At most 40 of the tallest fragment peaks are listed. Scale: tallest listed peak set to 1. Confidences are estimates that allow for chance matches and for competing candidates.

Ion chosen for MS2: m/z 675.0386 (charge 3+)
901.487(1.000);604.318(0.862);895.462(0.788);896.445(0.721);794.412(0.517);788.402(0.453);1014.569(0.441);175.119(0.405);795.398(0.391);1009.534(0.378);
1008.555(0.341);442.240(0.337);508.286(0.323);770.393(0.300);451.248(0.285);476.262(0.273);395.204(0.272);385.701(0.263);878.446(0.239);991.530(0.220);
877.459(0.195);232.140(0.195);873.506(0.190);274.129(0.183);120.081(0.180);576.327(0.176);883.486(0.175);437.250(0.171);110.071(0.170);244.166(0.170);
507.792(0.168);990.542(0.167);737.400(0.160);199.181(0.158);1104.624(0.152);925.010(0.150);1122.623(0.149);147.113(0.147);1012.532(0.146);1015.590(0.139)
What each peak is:
  110.071 imm(H)
  175.119 y1
  232.140 y2
  274.129 b3-H2O
  385.701 b9-H2O++
  395.204 y3
  442.240 b10-H2O++
  451.248 b10++
  476.262 b5
  507.792 b11++
  508.286 y4
  576.327 a7
  604.318 b7
  737.400 y14-NH3++
  770.393 b9-H2O
  788.402 b9
  795.398 y7
  878.446 y8-H2O
  883.486 b10-H2O
  896.445 y8
  901.487 b10
  991.530 y9-H2O
  1009.534 y9
  1014.569 b11
  1122.623 y10
Sequences that fit:
1. GPHALGAPSLLLTGTQ[+0.9840]LYGR	90%
2. GPHALGAPSLLLTGTQLYGR selected as M+1	5%
The 1 Da shift has two readings: isotope or deamidation.
Modifications: deamidation on Q16
Elemental formula: C91H147N25O27
Theoretical neutral mass: 2022.0898 Da
Bonds covered: 11 of 19
Protein match: Integrin alpha-IIb (ITGA2B, P08514)
Position in protein: 367-386
Protein's organism: Homo sapiens
Observed mass: 2022.094 Da
Residues whose order the peaks leave open: G1-L5, G6-A7, P8-S9, G14-Q16

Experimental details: Sampled organism(s): Homo sapiens. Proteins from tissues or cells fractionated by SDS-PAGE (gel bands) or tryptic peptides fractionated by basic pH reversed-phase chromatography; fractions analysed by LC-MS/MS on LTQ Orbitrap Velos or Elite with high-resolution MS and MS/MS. The sample: clinical group: histologically normal; time: adult; material: platelets; extract: SDS-PAGE gel protein fractionation; method: gel fractionation, LTQ Orbitrap Elite; fraction: 09. Proteolysis: trypsin. Which fragmentation method? HCD.